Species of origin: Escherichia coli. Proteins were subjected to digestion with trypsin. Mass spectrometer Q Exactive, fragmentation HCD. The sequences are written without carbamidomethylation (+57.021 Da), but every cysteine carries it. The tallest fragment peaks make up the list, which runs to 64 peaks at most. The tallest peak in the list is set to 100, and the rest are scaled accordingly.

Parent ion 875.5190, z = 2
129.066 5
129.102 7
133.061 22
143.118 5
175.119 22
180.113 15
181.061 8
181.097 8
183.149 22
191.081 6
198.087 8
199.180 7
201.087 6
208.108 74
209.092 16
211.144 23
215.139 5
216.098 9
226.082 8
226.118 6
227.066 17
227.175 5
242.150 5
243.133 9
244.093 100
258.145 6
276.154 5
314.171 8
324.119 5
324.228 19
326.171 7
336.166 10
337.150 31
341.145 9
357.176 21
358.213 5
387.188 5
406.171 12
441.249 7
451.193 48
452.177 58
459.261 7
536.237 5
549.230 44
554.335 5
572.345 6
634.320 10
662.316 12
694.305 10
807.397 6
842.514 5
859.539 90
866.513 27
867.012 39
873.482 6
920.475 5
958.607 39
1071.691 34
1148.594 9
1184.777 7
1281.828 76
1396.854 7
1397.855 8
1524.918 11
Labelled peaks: 175.119 -> y1; 859.539 -> y7; 958.607 -> y8; 1071.691 -> y9; 1184.777 -> y10; 1281.828 -> y11; 1396.854 -> y12; 1524.918 -> y13; 226.118 -> b2; 842.514 -> y7-NH3; 208.108 -> b2-H2O; 209.092 -> b2-NH3; 336.166 -> b3-H2O; 337.150 -> b3-NH3; 451.193 -> b4-H2O; 452.177 -> b4-NH3; 549.230 -> b5-NH3; 662.316 -> b6-NH3; 873.482 -> b8-H2O; 866.513 -> prec-H2O++; 183.149 -> PL-CO internal; 199.180 -> LL-CO internal; 211.144 -> PL internal; 215.139 -> TL internal; 216.098 -> QD-CO internal; 227.175 -> LL internal; 244.093 -> QD internal; 324.228 -> PLL internal; 326.171 -> DPL internal; 341.145 -> PQD internal; 358.213 -> PLF internal; 459.261 -> PLFT internal; 572.345 -> PLFTL internal; 867.012 -> prec-H2O++ iso1; 1397.855 -> y12 iso1
Candidates:
* QPQDPLLVPLFTLIR: very high, 99%
Modified residues: none
Formula: C83H136N20O21
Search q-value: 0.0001
Observed mass: 1749.023 Da
Stretches of unproven order: Q1-P2, P9-I14